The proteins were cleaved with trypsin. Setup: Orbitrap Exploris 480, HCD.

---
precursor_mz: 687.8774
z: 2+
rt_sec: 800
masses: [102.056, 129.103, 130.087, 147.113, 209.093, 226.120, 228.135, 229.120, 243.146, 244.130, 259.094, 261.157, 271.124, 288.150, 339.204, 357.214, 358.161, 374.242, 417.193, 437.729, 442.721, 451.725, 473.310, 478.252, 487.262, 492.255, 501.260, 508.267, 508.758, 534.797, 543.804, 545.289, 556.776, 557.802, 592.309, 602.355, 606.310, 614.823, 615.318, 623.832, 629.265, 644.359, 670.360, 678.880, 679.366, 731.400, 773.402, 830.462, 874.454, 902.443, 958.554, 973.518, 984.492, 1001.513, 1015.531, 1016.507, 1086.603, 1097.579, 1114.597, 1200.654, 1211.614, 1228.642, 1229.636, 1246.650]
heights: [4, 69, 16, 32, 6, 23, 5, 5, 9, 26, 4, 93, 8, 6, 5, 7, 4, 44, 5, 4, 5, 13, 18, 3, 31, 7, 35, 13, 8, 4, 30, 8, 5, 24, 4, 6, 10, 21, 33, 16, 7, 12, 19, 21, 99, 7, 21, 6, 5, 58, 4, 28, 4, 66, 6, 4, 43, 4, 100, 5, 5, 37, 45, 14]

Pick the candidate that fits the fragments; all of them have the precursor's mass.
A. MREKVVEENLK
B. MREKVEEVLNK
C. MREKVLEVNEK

Candidate B. b and y ion matches: 13 for A, 21 for B and 10 for C.

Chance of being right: 0.99
Assigned peaks: 147.11 y1 | 261.16 y2 | 374.24 y3 | 473.31 y4 | 602.36 y5 | 731.40 y6 | 830.46 y7 | 958.55 y8 | 288.15 b2 | 417.19 b3 | 545.29 b4 | 644.36 b5 | 773.40 b6 | 902.44 b7 | 451.73 b7²⁺ | 1001.51 b8 | 501.26 b8²⁺ | 1114.60 b9 | 557.80 b9²⁺ | 1228.64 b10 | 614.82 b10²⁺ | 129.10 y1-H2O | 130.09 y1-NH3 | 243.15 y2-H2O | 244.13 y2-NH3 | 357.21 y3-NH3 | 271.12 b2-NH3 | 442.72 b7-H2O²⁺ | 984.49 b8-NH3 | 492.26 b8-H2O²⁺ | 1097.58 b9-NH3 | 1211.61 b10-NH3 | 606.31 b10-NH3²⁺ | 874.45 a7 | 973.52 a8 | 1086.60 a9 | 679.37 parent-NH3²⁺ | 228.14 internal-LN | 229.12 internal-VE | 259.09 internal-EE | 358.16 internal-VEE | 102.06 imm. E | 1229.64 b10 isotope